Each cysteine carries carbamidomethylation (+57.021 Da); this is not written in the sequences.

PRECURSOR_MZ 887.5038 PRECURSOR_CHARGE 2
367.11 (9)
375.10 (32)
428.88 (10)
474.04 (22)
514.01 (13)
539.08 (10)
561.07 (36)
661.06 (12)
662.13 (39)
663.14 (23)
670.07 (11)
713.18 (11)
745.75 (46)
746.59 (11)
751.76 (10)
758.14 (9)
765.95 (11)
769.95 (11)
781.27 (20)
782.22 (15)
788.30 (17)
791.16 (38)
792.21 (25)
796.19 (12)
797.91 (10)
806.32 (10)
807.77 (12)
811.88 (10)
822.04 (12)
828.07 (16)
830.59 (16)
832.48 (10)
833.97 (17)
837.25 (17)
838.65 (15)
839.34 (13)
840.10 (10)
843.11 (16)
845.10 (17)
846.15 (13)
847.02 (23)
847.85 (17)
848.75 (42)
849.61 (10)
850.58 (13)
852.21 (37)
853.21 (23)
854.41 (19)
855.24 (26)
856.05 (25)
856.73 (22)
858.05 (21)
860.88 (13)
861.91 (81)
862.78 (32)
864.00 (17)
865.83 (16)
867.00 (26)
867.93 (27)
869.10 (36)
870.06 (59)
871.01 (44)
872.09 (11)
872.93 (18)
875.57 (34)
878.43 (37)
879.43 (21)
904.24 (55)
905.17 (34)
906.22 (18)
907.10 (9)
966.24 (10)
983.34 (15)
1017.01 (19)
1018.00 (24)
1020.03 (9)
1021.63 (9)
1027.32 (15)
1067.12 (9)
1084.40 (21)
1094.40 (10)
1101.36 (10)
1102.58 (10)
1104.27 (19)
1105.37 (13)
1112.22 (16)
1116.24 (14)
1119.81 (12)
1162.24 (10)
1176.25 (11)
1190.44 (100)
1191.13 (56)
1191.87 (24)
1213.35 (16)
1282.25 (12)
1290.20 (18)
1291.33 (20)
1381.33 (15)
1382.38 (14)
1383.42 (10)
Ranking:
1) ALSVLGESIIETSVSLR (very strong)
Modifications: none
Chemical formula: C77H136N20O27
Backbone bonds with an ion: 8 of 16
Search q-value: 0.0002
Measured neutral mass: 1772.993 Da
Residues the ladder does not order: A1-S3, V4-E7, S8-I9, S15-R17
Matched peaks:
- y8, 904.24
- y6, 662.13
- y7, 791.16
- b9-H2O or y16++, 852.21
- precursor-H2O++, 878.43
- y5, 561.07
- y8 13C, 905.17
- y3, 375.10
- y7 13C, 792.21
- y4, 474.04
- y10, 1104.27
- b12, 1213.35
- b10, 983.34
- y10 13C, 1105.37
- b7, 670.07
- b11-H2O, 1094.40
- y14++, 751.76

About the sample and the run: Protein digestion was performed with trypsin. Note that fragmentation was by CID. MS2 resolution: low (0.5 m/z tolerance).